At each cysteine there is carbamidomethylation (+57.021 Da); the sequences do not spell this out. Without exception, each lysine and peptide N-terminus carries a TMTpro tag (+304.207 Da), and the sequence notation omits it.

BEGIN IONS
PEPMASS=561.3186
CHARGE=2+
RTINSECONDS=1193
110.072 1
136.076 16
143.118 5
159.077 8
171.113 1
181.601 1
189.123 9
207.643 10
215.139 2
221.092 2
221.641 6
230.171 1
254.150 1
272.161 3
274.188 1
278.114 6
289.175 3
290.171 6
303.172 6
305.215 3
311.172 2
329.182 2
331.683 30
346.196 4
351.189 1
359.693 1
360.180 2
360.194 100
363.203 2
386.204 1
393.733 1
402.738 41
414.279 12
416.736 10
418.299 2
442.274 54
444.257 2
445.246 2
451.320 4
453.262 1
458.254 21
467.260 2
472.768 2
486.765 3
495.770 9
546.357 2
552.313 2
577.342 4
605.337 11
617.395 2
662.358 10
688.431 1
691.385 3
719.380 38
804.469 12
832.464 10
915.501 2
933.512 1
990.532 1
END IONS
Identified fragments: 360.194 b4^2, 442.274 b1, 719.380 b4, 458.254 b6-H2O^2, 136.076 Y immonium, 804.469 a5, 414.279 a1, 605.337 b2, 416.736 b5^2, 662.358 b3, 832.464 b5, 495.770 b7^2, 189.123 y2, 159.077 internal TG, 278.114 internal YGG, 290.171 y3, 577.342 a2, 691.385 a4, 305.215 intact tag, 272.161 y3-H2O, 486.765 b7-H2O^2, 467.260 b6^2, 329.182 internal GGLT, 552.313 parent-H2O^2, 221.092 internal YG, 915.501 b6-H2O, 215.139 internal LT, 110.072 H immonium, 990.532 b7, 351.189 b4-H2O^2, 171.113 y2-H2O, 933.512 b6
Possible identities:
1. HYGGLTGL - very strong, 99%
PTMs: only the fixed ones; Error: +2.2 ppm; Termini: one end was not made by the enzyme; Residues whose order the peaks leave open: none

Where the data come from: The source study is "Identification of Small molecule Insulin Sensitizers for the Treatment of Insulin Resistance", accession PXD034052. Taxonomy: Mus musculus. Sample details: multiplex: pooled TMTpro-16plex channels of mixed experimental conditions. Protease: trypsin. For these measurements the instrument was Orbitrap Eclipse and fragmentation was done by HCD.